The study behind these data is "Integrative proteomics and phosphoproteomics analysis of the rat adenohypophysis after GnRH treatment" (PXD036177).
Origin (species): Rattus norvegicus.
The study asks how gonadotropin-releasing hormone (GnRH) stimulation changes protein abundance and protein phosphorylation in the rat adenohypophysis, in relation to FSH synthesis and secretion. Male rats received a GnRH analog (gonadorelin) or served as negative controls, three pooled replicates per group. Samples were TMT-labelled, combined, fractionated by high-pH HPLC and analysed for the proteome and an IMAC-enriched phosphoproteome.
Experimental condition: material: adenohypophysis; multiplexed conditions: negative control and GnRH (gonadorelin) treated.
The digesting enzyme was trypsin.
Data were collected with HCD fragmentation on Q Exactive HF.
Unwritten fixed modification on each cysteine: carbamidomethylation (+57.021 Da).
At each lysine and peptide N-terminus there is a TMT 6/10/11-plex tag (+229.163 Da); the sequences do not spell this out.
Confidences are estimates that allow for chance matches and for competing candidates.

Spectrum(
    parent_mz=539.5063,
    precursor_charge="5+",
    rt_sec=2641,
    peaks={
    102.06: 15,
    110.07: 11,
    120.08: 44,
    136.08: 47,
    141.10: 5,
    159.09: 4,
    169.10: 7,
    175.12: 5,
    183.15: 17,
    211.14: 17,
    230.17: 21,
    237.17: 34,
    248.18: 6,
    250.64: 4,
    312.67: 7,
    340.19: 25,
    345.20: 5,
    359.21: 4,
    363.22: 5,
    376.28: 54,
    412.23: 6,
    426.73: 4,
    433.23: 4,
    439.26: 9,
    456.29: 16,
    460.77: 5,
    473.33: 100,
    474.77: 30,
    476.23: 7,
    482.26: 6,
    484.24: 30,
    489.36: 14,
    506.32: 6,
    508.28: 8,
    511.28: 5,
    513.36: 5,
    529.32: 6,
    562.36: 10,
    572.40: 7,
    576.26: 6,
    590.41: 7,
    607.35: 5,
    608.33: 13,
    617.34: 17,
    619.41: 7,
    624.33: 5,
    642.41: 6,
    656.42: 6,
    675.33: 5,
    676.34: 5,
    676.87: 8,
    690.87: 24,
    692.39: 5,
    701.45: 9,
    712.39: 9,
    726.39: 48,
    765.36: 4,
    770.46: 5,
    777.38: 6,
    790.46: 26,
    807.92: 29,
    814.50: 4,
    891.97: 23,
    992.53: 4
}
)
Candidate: SNCKPSTFAYPAPLEVPK
Assignment confidence: almost certain
Formula: C115[13C]12H200N25[15N]3O33S
Monoisotopic mass: 2692.4867 Da
Explained intensity: 69%
Bond coverage: 10 of 17
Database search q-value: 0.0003
Protein: 26S proteasome non-ATPase regulatory subunit 1 (Psmd1, O88761)
Residues: 804-821
Organism: Rattus norvegicus
Observed mass: 2692.495 Da
Order not shown by the fragments: S1-K4, P5-T7, P11-A12, P13-L14
Peak labels:
y1: 376.28
y2: 473.33
y2^2: 237.17
y3: 572.40
y4: 701.45
y6^2: 456.29
b4^2: 474.77
b7^2: 617.34
b8^2: 690.87
b9^2: 726.39
b10^2: 807.92
b12^2: 891.97
b7-H2O^2: 608.33
int(PA-CO): 141.10
int(PA): 169.10
int(PL-CO): 183.15
int(PL): 211.14
int(PLE): 340.19
int(PLEV): 439.26
int(PAPLE): 508.28
int(PAPLEV): 607.35
Imm-E: 102.06
Imm-F: 120.08
Imm-Y: 136.08
cleaved tag: 230.17